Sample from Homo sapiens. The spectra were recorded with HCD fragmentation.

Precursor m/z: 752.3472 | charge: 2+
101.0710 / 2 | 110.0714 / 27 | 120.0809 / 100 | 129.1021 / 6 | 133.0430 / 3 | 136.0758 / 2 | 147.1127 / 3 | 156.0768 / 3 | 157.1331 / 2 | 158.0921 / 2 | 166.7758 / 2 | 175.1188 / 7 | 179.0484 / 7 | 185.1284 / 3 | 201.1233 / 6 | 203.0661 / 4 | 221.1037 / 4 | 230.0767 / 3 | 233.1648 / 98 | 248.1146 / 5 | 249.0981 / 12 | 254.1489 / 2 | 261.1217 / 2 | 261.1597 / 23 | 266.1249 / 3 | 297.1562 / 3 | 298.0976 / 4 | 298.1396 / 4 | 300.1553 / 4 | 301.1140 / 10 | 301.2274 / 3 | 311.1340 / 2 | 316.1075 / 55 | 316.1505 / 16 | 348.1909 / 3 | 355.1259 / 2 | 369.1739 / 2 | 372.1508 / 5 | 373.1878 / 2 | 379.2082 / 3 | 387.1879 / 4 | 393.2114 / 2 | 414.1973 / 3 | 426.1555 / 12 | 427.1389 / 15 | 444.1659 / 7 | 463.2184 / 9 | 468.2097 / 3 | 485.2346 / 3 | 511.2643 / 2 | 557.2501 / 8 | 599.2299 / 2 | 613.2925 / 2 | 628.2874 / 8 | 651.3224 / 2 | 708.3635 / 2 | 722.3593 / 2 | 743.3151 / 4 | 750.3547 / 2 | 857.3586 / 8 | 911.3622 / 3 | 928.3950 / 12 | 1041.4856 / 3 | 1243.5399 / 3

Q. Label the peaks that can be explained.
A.
- y1+ +C[Carbamidomethyl], 179.0484
- y2+ +H, 316.1075
- y3+ +Q, 444.1659
- y4+ +L, 557.2501
- y5+ +A, 628.2874
- y6+ +D, 743.3151
- y7+ +N, 857.3586
- y8+ +A, 928.3950
- y9+ +I, 1041.4856
- y11+ +SD, 1243.5399
- b2+ +FI, 261.1597
- b3+ +S, 348.1909
- b4+ +D, 463.2184
- y2-H2O+, 298.0976
- y3-H2O+, 426.1555
- y3-NH3+, 427.1389
- y8-NH3+, 911.3622
- a2+, 233.1648
- internal-IA-CO, 157.1331
- internal-IA, 185.1284
- internal-IS, 201.1233
- internal-SD, 203.0661
- internal-ND, 230.0767
- internal-QH, 266.1249
- internal-ISD-H2O, 298.1396
- internal-DIA, 300.1553
- internal-AND, 301.1140
- internal-ISD, 316.1505
- internal-ANDA, 372.1508
- internal-LQH, 379.2082
- internal-SDIA, 387.1879
- internal-DIAN, 414.1973
- imm(Q), 101.0710
- imm(H), 110.0714
- imm(F), 120.0809
- imm(C(cam)), 133.0430

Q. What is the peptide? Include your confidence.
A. FISDIANDALQHC[Carbamidomethyl]
Confidence: 0.99
Other contenders: none

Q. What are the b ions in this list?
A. b2, b3 and b4.

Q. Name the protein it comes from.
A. Transcription initiation factor TFIID subunit 10 (TAF10, Q12962), residues 162 to 174.

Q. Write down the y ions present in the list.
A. y1, y2, y3, y4, y5, y6, y7, y8, y9 and y11.

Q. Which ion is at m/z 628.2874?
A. Peak m/z 628.2874 -> y5+: the last 5 residues (ALQHC), charge 1+.